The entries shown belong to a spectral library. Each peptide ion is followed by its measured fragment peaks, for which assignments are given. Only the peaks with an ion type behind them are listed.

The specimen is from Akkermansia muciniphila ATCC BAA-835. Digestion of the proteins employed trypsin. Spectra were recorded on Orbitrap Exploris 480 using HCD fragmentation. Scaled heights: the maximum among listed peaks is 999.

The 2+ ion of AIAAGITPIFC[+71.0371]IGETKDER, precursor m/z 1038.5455
157.133  122 a2
175.120  90 y1
185.128  154 b2
215.141  54 internal IT
256.165  285 b3
272.161  69 internal GIT
304.161  264 y2
313.187  155 internal IAAG
327.203  97 b4
343.198  86 internal AGIT
356.228  141 a5
384.223  509 b5
469.316  192 a6
497.307  174 b6
547.286  46 y4
570.364  56 a7
580.346  76 b7-H2O
598.356  204 b7
634.801  50 y10 2+
648.337  131 y5
739.868  324 y12 2+
740.368  334 y12 2+ 13C
790.389  283 y13 2+
790.894  315 y13 2+ 13C
834.394  291 y7
910.966  63 y16 2+
911.464  97 y16 2+ 13C
937.466  45 y17-H2O 2+
946.485  103 y17 2+
946.982  132 y17 2+ 13C
947.482  192 y8
1029.523  101 p-H2O 2+
1121.523  263 y9
1268.602  196 y10
1381.678  56 y11
1461.719  47 y12-NH3
1478.732  999 y12
1579.784  406 y13
1749.901  89 y15
Match probability: 90%

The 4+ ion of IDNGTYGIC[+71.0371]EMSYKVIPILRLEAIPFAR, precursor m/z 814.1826
120.081  124 imm. F
136.075  181 imm. Y
201.123  200 a2
229.119  238 b2
698.430  390 y12 2+
754.974  221 y13 2+
804.501  307 y14 2+
807.447  305 y20 3+
845.136  200 y21 3+
864.152  671 y22 3+
868.551  198 y15 2+
918.502  508 y23 3+
918.835  999 y23 3+ 13C
950.084  111 y16 2+
952.184  226 y24 3+
971.201  207 y25 3+
971.527  403 y25 3+ 13C
993.594  231 y17 2+
1003.530  117 b26 3+
1009.209  156 y26 3+
1047.565  227 y27 3+
1059.122  214 y18 2+
1123.647  148 y19 2+
1210.666  344 y20 2+
1295.734  123 y22 2+
Match probability: 90%

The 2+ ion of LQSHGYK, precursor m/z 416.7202
101.071  77 imm. Q
110.071  191 imm. H
129.102  733 y1-H2O
130.086  275 y1-NH3
147.113  387 y1
225.124  173 b2-NH3
242.150  285 b2
282.120  168 internal SHG
351.171  159 y6-H2O 2+
351.664  272 y6-NH3 2+
360.177  64 y6 2+
367.198  362 y3
445.181  138 internal SHGY
504.255  194 y4
591.288  999 y5
701.339  187 y6-H2O
702.321  496 y6-NH3
719.349  524 y6
Match probability: 99%